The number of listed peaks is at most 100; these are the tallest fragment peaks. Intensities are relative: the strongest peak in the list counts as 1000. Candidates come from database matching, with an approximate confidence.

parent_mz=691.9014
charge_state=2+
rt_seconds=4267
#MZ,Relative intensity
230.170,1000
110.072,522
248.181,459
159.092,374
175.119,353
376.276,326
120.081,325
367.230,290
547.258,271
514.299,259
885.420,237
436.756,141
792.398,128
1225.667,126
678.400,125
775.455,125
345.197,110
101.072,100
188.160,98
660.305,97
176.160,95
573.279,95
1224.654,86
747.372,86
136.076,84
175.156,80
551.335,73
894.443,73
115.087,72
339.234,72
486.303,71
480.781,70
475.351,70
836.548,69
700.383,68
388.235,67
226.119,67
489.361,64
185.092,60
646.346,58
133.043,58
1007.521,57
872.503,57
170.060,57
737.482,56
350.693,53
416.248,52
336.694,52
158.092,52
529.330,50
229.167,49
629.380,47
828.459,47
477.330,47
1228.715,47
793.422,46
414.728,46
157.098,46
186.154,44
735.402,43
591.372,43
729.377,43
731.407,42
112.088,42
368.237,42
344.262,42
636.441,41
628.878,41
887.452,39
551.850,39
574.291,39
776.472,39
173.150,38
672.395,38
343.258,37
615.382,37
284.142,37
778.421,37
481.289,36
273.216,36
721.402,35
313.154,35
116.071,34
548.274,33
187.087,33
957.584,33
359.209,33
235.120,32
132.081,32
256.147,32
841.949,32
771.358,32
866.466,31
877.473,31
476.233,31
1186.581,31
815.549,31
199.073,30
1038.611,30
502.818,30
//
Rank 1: [+229.1629]-DSDVTFIK[+229.1629] - firm, 99%
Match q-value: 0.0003 | Taxon: Felis catus | Neutral mass: 1381.788 Da | Residues the ladder does not order: S2-D3
Ions assigned: 376.276 y(1); 489.361 y(2); 636.441 y(3); 737.482 y(4); 836.548 y(5); 1038.611 y(7); 345.197 b(1); 547.258 b(3); 747.372 b(5); 894.443 b(6); 1007.521 b(7); 120.081 F immonium; 230.170 intact tag

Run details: Sample origin: Felis catus. Recorded for this sample: material: serum. The proteins were cleaved with trypsin. The instrument used was Q Exactive.